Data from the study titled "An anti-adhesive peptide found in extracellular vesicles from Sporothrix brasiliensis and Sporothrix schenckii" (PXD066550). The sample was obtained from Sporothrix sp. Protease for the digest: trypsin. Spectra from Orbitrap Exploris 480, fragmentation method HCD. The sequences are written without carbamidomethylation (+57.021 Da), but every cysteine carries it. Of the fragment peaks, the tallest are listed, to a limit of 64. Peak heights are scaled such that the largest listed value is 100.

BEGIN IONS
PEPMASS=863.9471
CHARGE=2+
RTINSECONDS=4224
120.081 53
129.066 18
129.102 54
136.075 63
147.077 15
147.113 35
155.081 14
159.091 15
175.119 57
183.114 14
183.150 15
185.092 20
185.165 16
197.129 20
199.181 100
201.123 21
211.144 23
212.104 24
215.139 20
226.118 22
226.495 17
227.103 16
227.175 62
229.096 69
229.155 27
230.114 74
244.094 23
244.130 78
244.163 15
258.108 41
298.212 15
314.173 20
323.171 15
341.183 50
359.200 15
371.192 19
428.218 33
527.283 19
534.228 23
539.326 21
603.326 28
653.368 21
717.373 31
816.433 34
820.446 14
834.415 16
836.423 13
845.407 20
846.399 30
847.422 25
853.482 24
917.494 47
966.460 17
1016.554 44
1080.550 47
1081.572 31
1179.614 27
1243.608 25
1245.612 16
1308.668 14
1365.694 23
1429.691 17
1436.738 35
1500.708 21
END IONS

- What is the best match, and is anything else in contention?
  LIAGEYYTVNPM(ox)AIR
Confidence: 0.99

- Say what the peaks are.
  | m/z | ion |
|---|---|
| 175.119 | y1 |
| 603.326 | y5 |
| 717.373 | y6 |
| 816.433 | y7 |
| 917.494 | y8 |
| 1080.550 | y9 |
| 1243.608 | y10 |
| 1429.691 | y12 |
| 1500.708 | y13 |
| 227.175 | b2 |
| 298.212 | b3 |
| 539.326 | y5-CH4SO |
| 653.368 | y6-CH4SO |
| 1016.554 | y9-CH4SO |
| 1179.614 | y10-CH4SO |
| 199.181 | a2 |
| 258.108 | int. AGE |
| 371.192 | int. IAGE |
| 136.075 | imm Y |

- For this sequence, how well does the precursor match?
  The theoretical m/z is 863.9453, which gives an error of +2.1 ppm.

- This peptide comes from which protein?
  Phosphatidylserine decarboxylase proenzyme 2 (PSD2, A0ABP0BH15, Sporothrix eucalyptigena), residues 1002 to 1016 (not unique: other genes encoding it, 1).